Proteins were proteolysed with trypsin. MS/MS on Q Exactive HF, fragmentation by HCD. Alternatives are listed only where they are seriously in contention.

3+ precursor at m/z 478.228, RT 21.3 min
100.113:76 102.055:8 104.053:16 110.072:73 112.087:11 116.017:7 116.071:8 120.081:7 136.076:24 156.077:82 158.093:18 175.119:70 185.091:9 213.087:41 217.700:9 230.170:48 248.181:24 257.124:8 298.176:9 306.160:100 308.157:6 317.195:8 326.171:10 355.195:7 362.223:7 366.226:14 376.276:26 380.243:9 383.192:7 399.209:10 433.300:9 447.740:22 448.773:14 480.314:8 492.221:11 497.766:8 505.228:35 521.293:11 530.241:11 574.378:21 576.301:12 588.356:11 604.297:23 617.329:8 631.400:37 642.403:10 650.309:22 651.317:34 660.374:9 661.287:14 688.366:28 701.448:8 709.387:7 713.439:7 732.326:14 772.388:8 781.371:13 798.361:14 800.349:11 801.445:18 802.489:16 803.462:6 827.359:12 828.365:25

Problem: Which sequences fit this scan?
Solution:
* [+229.1629]-DC[+57.0215]VPAMMHSR: 99%

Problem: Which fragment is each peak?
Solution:
| m/z | ion |
|---|---|
| 110.07 | immonium H |
| 175.12 | y1 |
| 230.17 | whole tag |
| 505.23 | b2 |
| 604.30 | b3 |
| 158.09 | y1-NH3 |
| 104.05 | immonium M |
| 661.29 | y5 |
| 732.33 | y6 |
| 576.30 | a3 |
| 112.09 | immonium R-NH3 |
| 399.21 | y3 |
| 772.39 | b5 |